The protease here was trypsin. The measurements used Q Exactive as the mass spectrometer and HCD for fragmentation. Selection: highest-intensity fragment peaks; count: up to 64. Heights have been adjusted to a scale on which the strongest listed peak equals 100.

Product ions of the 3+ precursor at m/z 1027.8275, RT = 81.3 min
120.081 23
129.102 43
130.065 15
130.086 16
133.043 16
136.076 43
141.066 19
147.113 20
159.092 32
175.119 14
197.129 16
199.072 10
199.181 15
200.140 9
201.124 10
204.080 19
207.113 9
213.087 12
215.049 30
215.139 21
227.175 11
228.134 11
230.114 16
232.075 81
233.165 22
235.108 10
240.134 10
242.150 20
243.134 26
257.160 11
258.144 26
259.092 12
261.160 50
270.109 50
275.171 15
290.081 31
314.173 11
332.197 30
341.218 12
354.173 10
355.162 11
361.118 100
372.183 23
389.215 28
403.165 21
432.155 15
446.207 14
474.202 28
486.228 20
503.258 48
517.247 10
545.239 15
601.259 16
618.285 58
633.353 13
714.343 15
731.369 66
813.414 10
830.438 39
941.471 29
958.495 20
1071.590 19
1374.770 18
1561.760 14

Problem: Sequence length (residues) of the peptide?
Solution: Number of residues: 25.

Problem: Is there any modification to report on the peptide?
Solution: Yes. Modification entry: carbamidomethylation on C2 and carbamidomethylation on C9.

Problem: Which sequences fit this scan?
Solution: AC(+57.02)EIAYTQC(+57.02)DKWLEELLQVLDNNQK - confident

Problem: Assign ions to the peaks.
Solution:
147.113 y1+
275.171 y2+
389.215 y3+
503.258 y4+
618.285 y5+
731.369 y6+
830.438 y7+
958.495 y8+
1071.590 y9+
232.075 b2+
361.118 b3+
474.202 b4+
545.239 b5+
129.102 y1-H2O+
130.086 y1-NH3+
257.160 y2-H2O+
258.144 y2-NH3+
486.228 y4-NH3+
601.259 y5-NH3+
714.343 y6-NH3+
813.414 y7-NH3+
941.471 y8-NH3+
204.080 a2+
446.207 a4+
517.247 a5+
199.181 int(LL-CO)
200.140 int(QV-CO)
207.113 int(AY-CO)
215.139 int(EI-CO)
227.175 int(LL)
228.134 int(QV)
230.114 int(TQ)
235.108 int(AY)
242.150 int(LQ)
243.134 int(EI)
259.092 int(EE)
290.081 int(C(+57.02)E)
314.173 int(EIA)
341.218 int(LQV)
403.165 int(C(+57.02)EI)
133.043 imm. C(cam)
136.076 imm. Y
159.092 imm. W

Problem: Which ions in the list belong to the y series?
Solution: y1, y2, y3, y4, y5, y6, y7, y8 and y9.

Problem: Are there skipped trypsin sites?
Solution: Missed cleavages: 1; C-terminal to K11.

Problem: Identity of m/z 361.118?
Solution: m/z 361.118 represents b3+, namely the first 3 residues (ACE), charge 1+.